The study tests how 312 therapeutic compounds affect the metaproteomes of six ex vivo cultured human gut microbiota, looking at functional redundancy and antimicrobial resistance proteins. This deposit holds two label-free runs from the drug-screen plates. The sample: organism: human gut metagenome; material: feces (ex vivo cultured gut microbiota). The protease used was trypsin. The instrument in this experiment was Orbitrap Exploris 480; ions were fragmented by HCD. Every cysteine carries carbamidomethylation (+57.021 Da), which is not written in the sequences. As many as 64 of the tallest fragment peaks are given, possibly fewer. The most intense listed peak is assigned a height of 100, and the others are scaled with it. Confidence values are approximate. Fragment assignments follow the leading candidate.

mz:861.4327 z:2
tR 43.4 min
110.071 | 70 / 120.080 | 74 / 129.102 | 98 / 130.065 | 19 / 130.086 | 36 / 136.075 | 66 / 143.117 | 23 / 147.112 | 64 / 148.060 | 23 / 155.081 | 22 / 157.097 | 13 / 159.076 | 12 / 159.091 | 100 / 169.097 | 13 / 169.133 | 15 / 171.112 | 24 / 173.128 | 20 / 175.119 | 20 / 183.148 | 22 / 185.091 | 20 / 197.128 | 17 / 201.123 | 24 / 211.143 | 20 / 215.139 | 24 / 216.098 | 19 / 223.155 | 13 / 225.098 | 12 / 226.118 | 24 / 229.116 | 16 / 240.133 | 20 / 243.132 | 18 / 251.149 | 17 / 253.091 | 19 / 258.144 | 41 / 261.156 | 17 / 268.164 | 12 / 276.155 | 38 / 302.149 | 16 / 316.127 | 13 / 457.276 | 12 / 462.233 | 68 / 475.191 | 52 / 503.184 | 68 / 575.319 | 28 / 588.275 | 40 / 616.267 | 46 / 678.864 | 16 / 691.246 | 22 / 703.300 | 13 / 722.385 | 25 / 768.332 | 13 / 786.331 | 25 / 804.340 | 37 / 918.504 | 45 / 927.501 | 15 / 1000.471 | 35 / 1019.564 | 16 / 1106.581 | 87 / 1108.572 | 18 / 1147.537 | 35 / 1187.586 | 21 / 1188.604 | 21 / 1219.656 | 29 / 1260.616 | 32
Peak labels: 159.09 [Imm-W], 129.10 [y1-H2O], 1106.58 [y9], 120.08 [Imm-F], 110.07 [Imm-H], 462.23 [y3], 503.18 [b4], 136.08 [Imm-Y], 147.11 [y1], 475.19 [a4], 616.27 [b5], 918.50 [y7], 258.14 [y2-H2O], 588.28 [a5], 276.16 [y2], 804.34 [b7], 130.09 [y1-NH3], 1147.54 [b10], 1000.47 [b9], 1260.62 [b11], 1219.66 [y10], 575.32 [y4], 722.39 [y5], 786.33 [b7-H2O], 201.12 [internal IS], 173.13 [internal IS-CO], 253.09 [internal DH], 261.16 [internal FL], 251.15 [internal HI], 197.13 [internal PV], 678.86 [y11²⁺], 1019.56 [y8], 169.13 [internal PV-CO], 316.13 [internal WE], 223.16 [internal HI-CO], 703.30 [b6], 457.28 [internal PVFL], 225.10 [internal DH-CO]
Best candidate: YSDHISTPVFLWEK
Reliability: 0.99
Modifications: none | Formula: C82H116N18O23 | Mass error: +2.8 ppm | Explained intensity: 75% | Bond coverage: 10 of 13 | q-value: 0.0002 | Precursor neutral mass: 1720.851 Da